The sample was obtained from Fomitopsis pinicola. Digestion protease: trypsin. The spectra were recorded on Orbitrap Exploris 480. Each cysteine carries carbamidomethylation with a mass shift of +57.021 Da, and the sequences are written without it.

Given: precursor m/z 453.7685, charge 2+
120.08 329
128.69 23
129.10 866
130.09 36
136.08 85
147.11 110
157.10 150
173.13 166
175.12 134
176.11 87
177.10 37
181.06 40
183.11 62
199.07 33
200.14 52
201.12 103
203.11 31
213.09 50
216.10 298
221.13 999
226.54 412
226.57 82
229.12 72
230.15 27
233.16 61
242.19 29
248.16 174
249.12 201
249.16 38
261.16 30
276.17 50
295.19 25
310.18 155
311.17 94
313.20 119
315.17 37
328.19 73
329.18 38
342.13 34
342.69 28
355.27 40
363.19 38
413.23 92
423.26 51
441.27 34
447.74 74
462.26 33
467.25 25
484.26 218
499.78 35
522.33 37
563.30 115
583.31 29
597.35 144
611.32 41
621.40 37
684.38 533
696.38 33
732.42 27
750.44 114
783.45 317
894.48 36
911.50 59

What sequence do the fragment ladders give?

The precursor sits at m/z 453.7685 with charge 2+, so the neutral mass is 905.522 Da.

y ladder as read from the C-terminus, with water plus a proton (19.018) as the base:
y1 147.11: +128.09 = K
y2 310.18: +163.07 = Y
y3 423.26: +113.08 = L/I
y4 522.33: +99.07 = V
y5 621.40: +99.07 = V
y6 750.44: +129.04 = E
Step from the last y ion to MH+: 156.09 = possibly R, or G + V

Sequence with mass gaps: [gap 156.09]EVVLYK. Any L could be I.

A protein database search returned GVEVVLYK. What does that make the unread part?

156.09 = GV (calculated 156.090)
Whole peptide: calculated 905.522 Da, measured 905.522.

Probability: 99%
Assignments:
a(2) 129.10
y(1)-NH3 130.09
imm Y 136.08
y(1) 147.11
b(2) 157.10
y(2) 310.18
int VEV 328.19
y(3) 423.26
int EVVL 441.27
y(4) 522.33
y(5) 621.40
y(6)-H2O 732.42
y(6) 750.44
Another precursor seems to contribute: TFLSQVSIAHTR [z=3] - y(1) 175.12, b(2) 249.12, y(2) 276.17, y(3) 413.23, y(4) 484.26, y(5) 597.35, y(6) 684.38, y(7) 783.45, y(8) 911.50